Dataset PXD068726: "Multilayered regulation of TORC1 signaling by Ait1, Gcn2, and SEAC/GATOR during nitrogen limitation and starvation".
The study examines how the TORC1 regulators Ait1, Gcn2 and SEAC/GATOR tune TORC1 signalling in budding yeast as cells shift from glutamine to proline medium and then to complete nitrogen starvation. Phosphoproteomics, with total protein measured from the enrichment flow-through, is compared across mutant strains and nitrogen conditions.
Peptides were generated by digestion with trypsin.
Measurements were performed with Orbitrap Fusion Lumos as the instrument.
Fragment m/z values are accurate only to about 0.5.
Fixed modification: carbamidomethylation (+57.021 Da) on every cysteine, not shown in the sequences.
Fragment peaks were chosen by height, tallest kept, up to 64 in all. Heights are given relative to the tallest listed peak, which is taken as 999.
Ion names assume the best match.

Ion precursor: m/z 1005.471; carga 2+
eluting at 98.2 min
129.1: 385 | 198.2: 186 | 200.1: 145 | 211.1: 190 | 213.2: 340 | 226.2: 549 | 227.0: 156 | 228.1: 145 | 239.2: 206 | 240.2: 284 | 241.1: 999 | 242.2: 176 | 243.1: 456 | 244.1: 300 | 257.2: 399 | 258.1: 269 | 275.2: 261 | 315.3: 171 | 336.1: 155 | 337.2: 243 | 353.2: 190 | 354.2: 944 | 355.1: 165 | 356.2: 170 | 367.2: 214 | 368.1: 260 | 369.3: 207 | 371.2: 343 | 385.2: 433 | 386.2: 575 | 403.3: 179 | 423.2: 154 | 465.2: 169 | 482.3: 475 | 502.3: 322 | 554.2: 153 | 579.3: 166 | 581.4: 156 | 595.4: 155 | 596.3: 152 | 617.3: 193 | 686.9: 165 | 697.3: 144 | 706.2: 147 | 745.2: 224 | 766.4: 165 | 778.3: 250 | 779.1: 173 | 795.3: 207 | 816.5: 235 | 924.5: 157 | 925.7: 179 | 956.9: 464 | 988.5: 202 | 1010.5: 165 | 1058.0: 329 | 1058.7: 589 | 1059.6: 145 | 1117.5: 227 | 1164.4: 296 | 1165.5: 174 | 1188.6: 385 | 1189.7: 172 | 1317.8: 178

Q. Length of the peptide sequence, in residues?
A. 17 residues long.

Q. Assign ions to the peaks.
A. y2 +QK (275.2), y3 +Q (403.3), y4 +V (502.3), y5 +D (617.3), y6 +Q (745.2), y7 +A (816.5), y9 +TA (988.5), y10 +E (1117.5), y11 +A (1188.6), y1-H2O (129.1), y2-H2O (257.2), y3-H2O (385.2), b2-H3PO4 (241.1), b3-H3PO4 (354.2), b4-H3PO4 (482.3), b7-H3PO4 (795.3), b8-H3PO4 (924.5), precursor-H3PO4 2+ (956.9), b3-H3PO4 M+1 (355.1), y11 M+1 (1189.7)

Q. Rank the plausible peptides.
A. [Acetyl]-S[Phospho]EIQNKAETAAQDVQQK
How sure: 0.99
Not ruled out: none in contention

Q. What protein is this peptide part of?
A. Protein ZEO1 (ZEO1, Q08245), residues 2 to 18.

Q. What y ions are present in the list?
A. y2, y3, y4, y5, y6, y7, y9, y10 and y11.